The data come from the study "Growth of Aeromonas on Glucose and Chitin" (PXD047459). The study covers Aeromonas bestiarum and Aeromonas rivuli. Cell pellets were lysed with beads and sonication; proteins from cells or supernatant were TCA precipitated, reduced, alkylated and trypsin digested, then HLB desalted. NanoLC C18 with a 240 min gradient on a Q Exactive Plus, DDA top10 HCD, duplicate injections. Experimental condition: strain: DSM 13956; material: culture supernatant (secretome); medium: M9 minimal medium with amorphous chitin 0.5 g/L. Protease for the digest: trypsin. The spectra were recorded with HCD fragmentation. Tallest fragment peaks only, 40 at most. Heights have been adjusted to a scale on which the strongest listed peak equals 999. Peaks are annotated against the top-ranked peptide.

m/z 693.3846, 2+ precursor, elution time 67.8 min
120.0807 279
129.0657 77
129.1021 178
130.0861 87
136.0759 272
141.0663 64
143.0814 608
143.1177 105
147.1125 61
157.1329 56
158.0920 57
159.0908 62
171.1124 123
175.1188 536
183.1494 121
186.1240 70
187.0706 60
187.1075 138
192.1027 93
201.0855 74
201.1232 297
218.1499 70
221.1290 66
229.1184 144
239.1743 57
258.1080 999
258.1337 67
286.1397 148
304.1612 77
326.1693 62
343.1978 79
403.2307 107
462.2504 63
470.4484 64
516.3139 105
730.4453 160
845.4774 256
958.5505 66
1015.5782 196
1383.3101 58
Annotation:
m/z 258.1080: b3
m/z 143.0814: b2
m/z 175.1188: y1
m/z 201.1232: internal DL-CO
m/z 845.4774: y7
m/z 1015.5782: y9
m/z 730.4453: y6
m/z 286.1397: internal DLG
m/z 229.1184: internal DL
m/z 171.1124: internal LG
m/z 403.2307: y3
m/z 516.3139: y4
m/z 143.1177: internal LG-CO
m/z 304.1612: y2
m/z 958.5505: y8
m/z 187.0706: internal AD
m/z 158.0920: y1-NH3
Candidates, best first:
#1 AADLGLDTIIVER (prob. 99%)
Monoisotopic mass: 1384.7562 Da
Precursor error: -1.1 ppm
Explained intensity: 65%
Neutral mass: 1384.755 Da